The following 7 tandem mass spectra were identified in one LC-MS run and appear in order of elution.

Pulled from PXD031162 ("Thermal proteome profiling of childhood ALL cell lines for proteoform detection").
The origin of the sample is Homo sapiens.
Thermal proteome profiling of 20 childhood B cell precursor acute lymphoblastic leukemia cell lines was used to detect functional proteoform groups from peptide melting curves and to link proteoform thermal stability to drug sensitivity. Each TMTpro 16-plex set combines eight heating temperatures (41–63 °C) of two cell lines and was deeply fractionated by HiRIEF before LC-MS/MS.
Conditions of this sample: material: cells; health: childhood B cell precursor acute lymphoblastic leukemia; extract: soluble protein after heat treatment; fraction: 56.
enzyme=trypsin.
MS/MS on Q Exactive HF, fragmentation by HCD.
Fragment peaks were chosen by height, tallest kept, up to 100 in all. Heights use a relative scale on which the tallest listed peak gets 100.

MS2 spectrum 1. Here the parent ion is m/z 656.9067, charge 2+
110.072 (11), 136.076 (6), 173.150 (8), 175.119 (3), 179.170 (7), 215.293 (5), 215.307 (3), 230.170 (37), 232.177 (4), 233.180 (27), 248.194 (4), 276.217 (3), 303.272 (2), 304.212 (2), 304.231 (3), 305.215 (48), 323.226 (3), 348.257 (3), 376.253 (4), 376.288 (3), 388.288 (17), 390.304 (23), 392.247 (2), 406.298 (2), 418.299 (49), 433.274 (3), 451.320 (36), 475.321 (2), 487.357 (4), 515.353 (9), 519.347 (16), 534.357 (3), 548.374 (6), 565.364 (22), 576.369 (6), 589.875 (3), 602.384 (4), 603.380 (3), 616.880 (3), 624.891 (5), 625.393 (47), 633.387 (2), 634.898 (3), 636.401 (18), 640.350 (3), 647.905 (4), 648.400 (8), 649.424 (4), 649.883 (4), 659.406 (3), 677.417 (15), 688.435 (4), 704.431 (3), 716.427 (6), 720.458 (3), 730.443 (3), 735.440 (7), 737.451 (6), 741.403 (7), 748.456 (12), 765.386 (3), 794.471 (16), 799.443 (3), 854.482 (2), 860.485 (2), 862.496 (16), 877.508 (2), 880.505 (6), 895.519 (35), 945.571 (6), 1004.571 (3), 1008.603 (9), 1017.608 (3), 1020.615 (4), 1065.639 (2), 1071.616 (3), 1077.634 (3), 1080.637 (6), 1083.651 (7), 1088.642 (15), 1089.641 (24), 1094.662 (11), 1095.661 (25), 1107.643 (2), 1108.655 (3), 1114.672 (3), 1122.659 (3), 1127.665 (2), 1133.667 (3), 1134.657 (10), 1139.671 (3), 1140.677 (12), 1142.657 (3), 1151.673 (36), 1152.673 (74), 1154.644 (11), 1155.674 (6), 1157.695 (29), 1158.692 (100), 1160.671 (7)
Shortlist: {"(tmtpro)-LTGTANK(tmtpro)": "99%"}
Explained peaks:
305.215  intact tag
390.304  a1
418.299  b1
451.320  y1
519.347  b2
548.374  a3
565.364  y2
576.369  b3
636.401  y3
647.905  parent-H2O^2
648.400  parent-NH3^2
649.424  a4
659.406  b4-H2O
677.417  b4
720.458  a5
730.443  b5-H2O
737.451  y4
748.456  b5
794.471  y5
862.496  b6
877.508  y6-H2O
895.519  y6

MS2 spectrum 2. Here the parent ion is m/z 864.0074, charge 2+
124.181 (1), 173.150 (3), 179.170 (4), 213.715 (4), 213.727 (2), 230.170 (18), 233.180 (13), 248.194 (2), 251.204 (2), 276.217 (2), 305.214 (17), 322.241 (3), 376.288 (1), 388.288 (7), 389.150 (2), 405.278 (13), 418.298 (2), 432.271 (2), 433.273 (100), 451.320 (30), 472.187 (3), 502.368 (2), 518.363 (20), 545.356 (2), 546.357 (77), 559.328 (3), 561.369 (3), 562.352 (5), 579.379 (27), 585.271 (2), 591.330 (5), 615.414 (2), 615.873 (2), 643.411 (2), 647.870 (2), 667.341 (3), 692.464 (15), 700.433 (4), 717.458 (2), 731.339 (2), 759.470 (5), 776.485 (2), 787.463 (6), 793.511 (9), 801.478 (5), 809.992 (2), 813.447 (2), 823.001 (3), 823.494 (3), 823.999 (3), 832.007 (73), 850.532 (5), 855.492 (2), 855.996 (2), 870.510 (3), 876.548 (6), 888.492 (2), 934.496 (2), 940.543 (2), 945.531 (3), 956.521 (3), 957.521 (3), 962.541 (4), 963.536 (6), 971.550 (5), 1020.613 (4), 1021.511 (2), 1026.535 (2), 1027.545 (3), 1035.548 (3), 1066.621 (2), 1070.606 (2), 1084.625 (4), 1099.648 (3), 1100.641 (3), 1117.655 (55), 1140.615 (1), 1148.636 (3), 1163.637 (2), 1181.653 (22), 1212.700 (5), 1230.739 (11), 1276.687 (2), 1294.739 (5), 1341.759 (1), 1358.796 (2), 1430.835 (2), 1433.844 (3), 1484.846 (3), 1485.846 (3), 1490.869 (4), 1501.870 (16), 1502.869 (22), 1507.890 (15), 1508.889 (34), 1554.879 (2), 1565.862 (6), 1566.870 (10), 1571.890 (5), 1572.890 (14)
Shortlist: {"(tmtpro)-QLPGSM(ox)TIQK(tmtpro)": "99%"}
Explained peaks:
305.214  intact tag
389.150  int. PGSM(ox)
405.278  a1
433.273  b1
451.320  y1
518.363  a2
546.357  b2
559.328  y8-CH4SO^2
561.369  y2-H2O
562.352  y2-NH3
579.379  y2
591.330  y8^2
615.414  a3
615.873  y9-CH4SO^2
643.411  b3
647.870  y9^2
692.464  y3
700.433  b4
759.470  a5
776.485  y4-NH3
787.463  b5
793.511  y4
832.007  parent-CH4SO^2
855.492  parent-NH3^2
855.996  parent-NH3^2 M+1
876.548  y5-CH4SO
934.496  b6
940.543  y5
971.550  b7-CH4SO
1035.548  b7
1117.655  y8-CH4SO
1148.636  b8
1163.637  y8-H2O
1181.653  y8
1230.739  y9-CH4SO
1276.687  b9
1294.739  y9

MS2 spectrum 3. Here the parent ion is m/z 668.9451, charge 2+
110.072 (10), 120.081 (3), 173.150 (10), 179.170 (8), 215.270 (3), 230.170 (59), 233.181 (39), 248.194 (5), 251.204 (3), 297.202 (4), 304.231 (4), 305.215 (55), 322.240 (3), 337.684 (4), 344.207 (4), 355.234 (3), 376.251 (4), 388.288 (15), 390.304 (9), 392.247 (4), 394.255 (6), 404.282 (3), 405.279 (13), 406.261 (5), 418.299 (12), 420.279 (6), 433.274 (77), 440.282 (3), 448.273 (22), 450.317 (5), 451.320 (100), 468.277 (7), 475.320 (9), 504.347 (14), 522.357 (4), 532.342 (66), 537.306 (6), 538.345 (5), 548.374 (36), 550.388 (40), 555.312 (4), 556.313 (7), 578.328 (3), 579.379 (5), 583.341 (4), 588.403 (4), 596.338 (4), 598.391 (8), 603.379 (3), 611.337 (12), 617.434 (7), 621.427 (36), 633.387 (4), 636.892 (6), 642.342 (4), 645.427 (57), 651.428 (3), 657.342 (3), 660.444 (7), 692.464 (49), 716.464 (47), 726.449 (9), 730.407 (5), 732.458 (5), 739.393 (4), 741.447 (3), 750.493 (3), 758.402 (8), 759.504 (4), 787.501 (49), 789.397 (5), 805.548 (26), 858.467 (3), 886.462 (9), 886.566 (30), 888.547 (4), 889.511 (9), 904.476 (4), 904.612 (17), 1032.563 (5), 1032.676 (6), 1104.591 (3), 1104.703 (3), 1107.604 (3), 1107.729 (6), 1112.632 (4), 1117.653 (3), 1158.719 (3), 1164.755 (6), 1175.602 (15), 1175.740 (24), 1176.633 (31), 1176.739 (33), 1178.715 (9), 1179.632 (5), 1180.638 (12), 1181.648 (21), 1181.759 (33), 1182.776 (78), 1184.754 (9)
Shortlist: {"(tmtpro)-QVIAAVK(tmtpro)": "99%"}
Explained peaks:
305.215  intact tag
355.234  int. VIAA
405.279  a1
433.274  b1
451.320  y1
504.347  a2
532.342  b2
550.388  y2
617.434  a3
621.427  y3
645.427  b3
692.464  y4
716.464  b4
759.504  a5
787.501  b5
805.548  y5
886.566  b6
904.612  y6

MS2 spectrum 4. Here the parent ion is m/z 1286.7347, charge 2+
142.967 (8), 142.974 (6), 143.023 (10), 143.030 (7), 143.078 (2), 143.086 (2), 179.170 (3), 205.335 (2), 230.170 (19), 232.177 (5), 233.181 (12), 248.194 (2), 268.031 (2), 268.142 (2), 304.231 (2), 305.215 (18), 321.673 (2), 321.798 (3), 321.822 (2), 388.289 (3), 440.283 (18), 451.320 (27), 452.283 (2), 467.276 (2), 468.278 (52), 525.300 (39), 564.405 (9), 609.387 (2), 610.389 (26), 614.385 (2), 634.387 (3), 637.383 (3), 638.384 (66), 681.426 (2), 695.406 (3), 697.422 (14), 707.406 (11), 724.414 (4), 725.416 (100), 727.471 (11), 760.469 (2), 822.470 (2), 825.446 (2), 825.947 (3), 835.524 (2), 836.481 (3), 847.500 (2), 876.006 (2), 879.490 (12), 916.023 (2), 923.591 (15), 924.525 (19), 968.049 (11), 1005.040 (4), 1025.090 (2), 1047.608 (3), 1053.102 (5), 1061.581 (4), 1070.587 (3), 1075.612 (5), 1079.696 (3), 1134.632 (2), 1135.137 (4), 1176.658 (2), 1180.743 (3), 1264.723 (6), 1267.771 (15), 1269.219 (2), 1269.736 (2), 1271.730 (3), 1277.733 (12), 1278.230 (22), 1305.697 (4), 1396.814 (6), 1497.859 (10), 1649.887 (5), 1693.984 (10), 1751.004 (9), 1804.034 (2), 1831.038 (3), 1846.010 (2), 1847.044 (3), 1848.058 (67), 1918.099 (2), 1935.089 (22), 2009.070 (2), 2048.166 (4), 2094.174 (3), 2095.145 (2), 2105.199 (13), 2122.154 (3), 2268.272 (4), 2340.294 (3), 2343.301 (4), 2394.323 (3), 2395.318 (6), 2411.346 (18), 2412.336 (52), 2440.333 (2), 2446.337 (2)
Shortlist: {"(tmtpro)-YGLSPGPVTESTRPVYLK(tmtpro)": "99%"}
Explained peaks:
305.215  intact tag
440.283  a1
451.320  y1
468.278  b1
525.300  b2
564.405  y2
610.389  a3
638.384  b3
697.422  a4
707.406  b4-H2O
725.416  b4
727.471  y3
822.470  b5
825.446  b13^2
825.947  b13^2 M+1
847.500  y12^2
876.006  y13^2
879.490  b6
916.023  y14-NH3^2
923.591  y5
924.525  y14^2
968.049  y15^2
1005.040  b16^2
1053.102  y17^2
1061.581  b17^2
1075.612  b8
1079.696  y6
1176.658  b9
1180.743  y7
1267.771  y8
1277.733  parent-H2O^2
1278.230  parent-NH3^2
1305.697  b10
1396.814  y9
1497.859  y10
1649.887  b13
1693.984  y12
1751.004  y13
1831.038  y14-NH3
1846.010  b15
1848.058  y14
1935.089  y15
2009.070  b16
2048.166  y16
2105.199  y17
2122.154  b17

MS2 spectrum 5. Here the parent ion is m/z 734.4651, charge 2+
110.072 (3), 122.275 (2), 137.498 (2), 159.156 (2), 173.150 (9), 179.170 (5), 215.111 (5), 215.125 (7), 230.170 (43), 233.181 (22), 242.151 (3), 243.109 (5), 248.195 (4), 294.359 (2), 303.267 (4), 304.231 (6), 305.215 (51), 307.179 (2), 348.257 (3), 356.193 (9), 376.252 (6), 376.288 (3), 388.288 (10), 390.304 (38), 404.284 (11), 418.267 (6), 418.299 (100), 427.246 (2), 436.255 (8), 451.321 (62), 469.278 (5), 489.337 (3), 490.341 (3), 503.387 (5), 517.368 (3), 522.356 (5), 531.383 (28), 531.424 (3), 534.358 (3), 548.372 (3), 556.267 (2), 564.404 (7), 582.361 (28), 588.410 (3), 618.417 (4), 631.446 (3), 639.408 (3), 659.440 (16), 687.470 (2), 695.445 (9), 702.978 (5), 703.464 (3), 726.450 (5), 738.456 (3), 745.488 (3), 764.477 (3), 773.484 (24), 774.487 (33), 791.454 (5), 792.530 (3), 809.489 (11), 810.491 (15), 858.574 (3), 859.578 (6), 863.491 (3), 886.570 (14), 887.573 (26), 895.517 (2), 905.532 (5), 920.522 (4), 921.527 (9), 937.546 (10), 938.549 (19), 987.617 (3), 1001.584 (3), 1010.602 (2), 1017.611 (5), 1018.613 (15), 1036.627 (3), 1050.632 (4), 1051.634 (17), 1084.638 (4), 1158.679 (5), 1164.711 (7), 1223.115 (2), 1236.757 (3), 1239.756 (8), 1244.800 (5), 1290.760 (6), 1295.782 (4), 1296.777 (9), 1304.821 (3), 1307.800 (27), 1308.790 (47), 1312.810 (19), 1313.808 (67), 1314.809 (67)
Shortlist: {"(tmtpro)-LIQNIMK(tmtpro)": "99%"}
Explained peaks:
305.215  intact tag
356.193  int. IQN
390.304  a1
418.299  b1
451.321  y1
469.278  y5^2
503.387  a2
531.383  b2
582.361  y2
631.446  a3
659.440  b3
695.445  y3
745.488  a4
773.484  b4
809.489  y4
858.574  a5
886.570  b5
920.522  y5-NH3
937.546  y5
1017.611  b6
1050.632  y6

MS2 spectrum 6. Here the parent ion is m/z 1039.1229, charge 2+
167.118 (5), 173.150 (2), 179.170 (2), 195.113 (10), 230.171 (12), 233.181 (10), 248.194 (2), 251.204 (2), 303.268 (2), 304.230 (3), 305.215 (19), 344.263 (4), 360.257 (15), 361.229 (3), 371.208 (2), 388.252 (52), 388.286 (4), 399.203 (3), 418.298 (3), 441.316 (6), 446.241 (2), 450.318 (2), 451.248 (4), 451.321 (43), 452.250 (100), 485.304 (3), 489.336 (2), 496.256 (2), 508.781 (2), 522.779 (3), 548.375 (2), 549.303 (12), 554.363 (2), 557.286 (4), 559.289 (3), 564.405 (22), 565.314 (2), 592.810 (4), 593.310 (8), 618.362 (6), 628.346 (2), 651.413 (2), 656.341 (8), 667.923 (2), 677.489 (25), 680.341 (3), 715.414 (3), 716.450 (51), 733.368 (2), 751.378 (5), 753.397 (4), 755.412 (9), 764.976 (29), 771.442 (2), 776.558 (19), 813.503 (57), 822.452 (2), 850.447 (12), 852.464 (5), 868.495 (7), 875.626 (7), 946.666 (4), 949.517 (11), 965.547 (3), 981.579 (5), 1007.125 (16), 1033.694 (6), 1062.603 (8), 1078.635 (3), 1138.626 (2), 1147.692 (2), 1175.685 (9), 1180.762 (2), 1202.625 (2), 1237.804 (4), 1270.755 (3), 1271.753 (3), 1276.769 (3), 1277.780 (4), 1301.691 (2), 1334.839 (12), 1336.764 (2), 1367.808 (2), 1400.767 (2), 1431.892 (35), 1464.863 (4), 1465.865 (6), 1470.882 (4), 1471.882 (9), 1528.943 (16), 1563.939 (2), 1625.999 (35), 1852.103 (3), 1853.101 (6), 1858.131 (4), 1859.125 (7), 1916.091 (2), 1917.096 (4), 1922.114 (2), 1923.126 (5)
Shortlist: {"(tmtpro)-M(ox)PPPPGFSAVVLLK(tmtpro)": "99%"}
Explained peaks:
167.118  int. PP-CO
195.113  int. PP
305.215  intact tag
399.203  int. PPGF
446.241  int. PPPPG
451.321  y1
452.250  b1
485.304  b2-CH4SO
496.256  int. PPPGF
549.303  b2
559.289  int. PGFSAV
564.405  y2
593.310  int. PPPPGF
618.362  a3
628.346  b3-H2O
667.923  y10^2
677.489  y3
716.450  y11^2
764.976  y12^2
776.558  y4
813.503  y13^2
822.452  b5-H2O
875.626  y5
946.666  y6
1007.125  parent-CH4SO^2
1033.694  y7
1138.626  b9-CH4SO
1180.762  y8
1202.625  b9
1301.691  b10
1334.839  y10
1336.764  b11-CH4SO
1400.767  b11
1431.892  y11
1528.943  y12
1625.999  y13

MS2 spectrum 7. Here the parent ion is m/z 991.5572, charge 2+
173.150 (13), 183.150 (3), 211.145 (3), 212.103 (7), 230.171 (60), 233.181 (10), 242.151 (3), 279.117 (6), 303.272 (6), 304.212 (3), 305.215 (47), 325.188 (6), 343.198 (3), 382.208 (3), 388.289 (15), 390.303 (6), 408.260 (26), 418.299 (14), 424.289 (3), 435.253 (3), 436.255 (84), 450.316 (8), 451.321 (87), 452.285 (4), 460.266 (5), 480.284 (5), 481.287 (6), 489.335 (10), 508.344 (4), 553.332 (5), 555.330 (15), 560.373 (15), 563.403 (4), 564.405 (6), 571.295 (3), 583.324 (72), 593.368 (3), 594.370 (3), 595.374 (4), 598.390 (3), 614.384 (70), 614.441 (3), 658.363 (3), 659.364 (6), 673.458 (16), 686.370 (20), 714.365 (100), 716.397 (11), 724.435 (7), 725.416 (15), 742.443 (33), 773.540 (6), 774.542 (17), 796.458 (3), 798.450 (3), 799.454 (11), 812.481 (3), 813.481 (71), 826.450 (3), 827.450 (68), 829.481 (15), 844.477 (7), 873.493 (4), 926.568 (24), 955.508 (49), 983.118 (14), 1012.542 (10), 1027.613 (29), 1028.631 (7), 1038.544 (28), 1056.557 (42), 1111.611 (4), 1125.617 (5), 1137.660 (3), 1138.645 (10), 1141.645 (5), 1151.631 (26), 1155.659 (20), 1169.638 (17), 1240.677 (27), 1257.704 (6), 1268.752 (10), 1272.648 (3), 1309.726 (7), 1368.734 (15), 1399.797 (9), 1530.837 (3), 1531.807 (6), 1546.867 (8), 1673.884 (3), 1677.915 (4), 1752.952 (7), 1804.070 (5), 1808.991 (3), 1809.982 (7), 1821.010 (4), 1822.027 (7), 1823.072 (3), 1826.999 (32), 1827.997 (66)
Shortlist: {"(tmtpro)-MFMIQTIAQYK(tmtpro)": "99%"}
Explained peaks:
242.151  int. IQ
279.117  int. FM
305.215  intact tag
325.188  int. IQT-H2O
343.198  int. IQT
408.260  a1
436.255  b1
451.321  y1
555.330  a2
583.324  b2
614.384  y2
686.370  a3
714.365  b3
724.435  y3-H2O
725.416  y3-NH3
742.443  y3
796.458  y4-NH3
799.454  a4
813.481  y4
827.450  b4
926.568  y5
955.508  b5
1027.613  y6
1038.544  b6-H2O
1056.557  b6
1137.660  y7-H2O
1138.645  y7-NH3
1141.645  a7
1151.631  b7-H2O
1169.638  b7
1240.677  b8
1268.752  y8
1368.734  b9
1399.797  y9
1531.807  b10
1546.867  y10